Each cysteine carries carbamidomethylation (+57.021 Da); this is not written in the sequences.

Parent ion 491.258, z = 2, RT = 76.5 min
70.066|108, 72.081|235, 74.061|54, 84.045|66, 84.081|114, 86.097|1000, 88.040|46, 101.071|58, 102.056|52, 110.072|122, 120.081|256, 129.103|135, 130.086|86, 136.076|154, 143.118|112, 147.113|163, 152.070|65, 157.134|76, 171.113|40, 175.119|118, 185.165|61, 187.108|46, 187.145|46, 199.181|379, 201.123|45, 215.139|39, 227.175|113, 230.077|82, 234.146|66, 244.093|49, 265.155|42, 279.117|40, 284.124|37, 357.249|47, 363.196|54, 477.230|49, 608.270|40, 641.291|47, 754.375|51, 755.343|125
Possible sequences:
1) IIFMNESK | very strong, 99%
Elemental formula: C44H72N10O13S
Theoretical neutral mass: 980.5001 Da
Matched intensity: 60%
Backbone bonds with an ion: 5 of 7
Assignments:
- 147.113: y1+
- 234.146: y2+
- 477.230: y4+
- 608.270: y5+
- 755.343: y6+
- 227.175: b2+
- 129.103: y1-H2O+
- 130.086: y1-NH3+
- 199.181: a2+
- 244.093: internal NE
- 279.117: internal FM
- 84.045: Imm-E-H2O
- 84.081: Imm-K-NH3
- 86.097: Imm-L/I
- 102.056: Imm-E
- 120.081: Imm-F

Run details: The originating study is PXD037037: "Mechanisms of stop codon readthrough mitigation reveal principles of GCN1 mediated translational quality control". The study covers Caenorhabditis elegans and Homo sapiens. Proteins were digested with trypsin. The instrument in this experiment was Q Exactive HF; ions were fragmented by HCD.